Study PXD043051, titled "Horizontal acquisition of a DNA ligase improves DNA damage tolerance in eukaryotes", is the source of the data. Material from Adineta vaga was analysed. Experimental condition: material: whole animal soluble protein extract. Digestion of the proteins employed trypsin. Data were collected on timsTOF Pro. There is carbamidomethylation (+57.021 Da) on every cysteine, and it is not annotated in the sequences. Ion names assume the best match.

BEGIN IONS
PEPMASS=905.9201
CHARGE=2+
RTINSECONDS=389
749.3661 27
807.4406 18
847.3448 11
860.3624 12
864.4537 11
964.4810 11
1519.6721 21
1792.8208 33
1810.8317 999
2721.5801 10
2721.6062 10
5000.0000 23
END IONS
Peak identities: 1810.8317 [precursor]; 1519.6721 [y13]; 964.4810 [y9]; 847.3448 [b6]
Shortlist:
- YKEECHTIASQSETK - 0.60
- none of these - 0.40